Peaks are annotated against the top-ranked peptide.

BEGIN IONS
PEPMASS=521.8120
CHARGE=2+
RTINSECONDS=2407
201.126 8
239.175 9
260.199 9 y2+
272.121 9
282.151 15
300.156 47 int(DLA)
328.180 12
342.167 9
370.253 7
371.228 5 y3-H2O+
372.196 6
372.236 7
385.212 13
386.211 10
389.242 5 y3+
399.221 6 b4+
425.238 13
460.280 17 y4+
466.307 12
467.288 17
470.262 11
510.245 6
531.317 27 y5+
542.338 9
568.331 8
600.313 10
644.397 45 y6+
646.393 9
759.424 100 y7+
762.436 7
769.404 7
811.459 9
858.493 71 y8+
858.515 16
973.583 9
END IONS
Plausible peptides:
* ALVDLAAELK (99%)
PTMs: none
Bonds covered: 7 of 9
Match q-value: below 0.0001
Species: Brucella abortus
Measured neutral mass: 1041.609 Da

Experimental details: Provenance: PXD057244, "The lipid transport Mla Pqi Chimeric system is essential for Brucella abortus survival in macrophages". Species sampled: Brucella abortus. Experimental condition: material: cell lysate; extract: Strep-tag affinity pull-down of MpcA (MagStrep XT beads). Digestion was done with trypsin. The mass spectrometer was timsTOF Pro.